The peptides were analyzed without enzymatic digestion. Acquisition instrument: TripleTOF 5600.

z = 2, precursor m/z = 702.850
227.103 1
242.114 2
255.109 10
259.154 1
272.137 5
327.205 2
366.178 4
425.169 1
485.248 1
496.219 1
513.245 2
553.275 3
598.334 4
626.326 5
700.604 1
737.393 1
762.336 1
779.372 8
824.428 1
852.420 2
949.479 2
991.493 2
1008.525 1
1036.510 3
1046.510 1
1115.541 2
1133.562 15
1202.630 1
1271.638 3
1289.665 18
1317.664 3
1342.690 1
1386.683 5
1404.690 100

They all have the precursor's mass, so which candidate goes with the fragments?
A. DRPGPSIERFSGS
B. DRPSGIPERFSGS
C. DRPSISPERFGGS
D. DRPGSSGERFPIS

Option: B; peptide: DRPSGIPERFSGS. Matches among the b and y ions: 7 for A, 11 for B, 5 for C and 5 for D.

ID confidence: 99%
Matched peaks: 553.275 -> y5; 779.372 -> y7; 949.479 -> y9; 1036.510 -> y10; 1133.562 -> y11; 1289.665 -> y12; 272.137 -> b2; 513.245 -> b5; 626.326 -> b6; 852.420 -> b8; 1008.525 -> b9; 255.109 -> b2-NH3; 496.219 -> b5-NH3; 991.493 -> b9-NH3; 485.248 -> a5; 598.334 -> a6; 824.428 -> a8; 1404.690 -> precursor; 242.114 -> internal-PSG